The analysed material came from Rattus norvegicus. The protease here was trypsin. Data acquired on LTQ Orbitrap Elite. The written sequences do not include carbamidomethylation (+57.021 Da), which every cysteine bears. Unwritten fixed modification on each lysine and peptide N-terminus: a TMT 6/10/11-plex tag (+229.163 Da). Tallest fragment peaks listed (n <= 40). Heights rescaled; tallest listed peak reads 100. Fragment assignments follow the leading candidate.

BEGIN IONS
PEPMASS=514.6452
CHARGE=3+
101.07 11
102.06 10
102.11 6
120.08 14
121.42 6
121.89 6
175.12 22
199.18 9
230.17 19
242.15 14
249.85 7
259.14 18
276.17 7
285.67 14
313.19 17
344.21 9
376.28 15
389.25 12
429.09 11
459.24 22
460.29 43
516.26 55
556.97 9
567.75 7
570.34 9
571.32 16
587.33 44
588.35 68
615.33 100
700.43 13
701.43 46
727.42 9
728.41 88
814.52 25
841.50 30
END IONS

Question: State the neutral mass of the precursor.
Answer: 1540.914 Da, from (m/z − 1.00728) × 3.

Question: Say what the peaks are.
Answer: 175.12 -> y(1) +R; 276.17 -> y(2) +T; 389.25 -> y(3) +L; 460.29 -> y(4) +A; 588.35 -> y(5) +Q; 701.43 -> y(6) +L; 814.52 -> y(7) +L; 344.21 -> b(1) +N; 459.24 -> b(2) +D; 516.26 -> b(3) +G; 615.33 -> b(4) +V; 728.41 -> b(5) +L; 841.50 -> b(6) +L; 259.14 -> y(2)-NH3; 570.34 -> y(5)-H2O; 571.32 -> y(5)-NH3; 285.67 -> y(5)-H2O^2; 587.33 -> a(4); 242.15 -> int. LQ; 313.19 -> int. LQA; 101.07 -> Imm-Q; 230.17 -> tag ion

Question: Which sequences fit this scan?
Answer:
1. NDGVLLLQALTR | 99%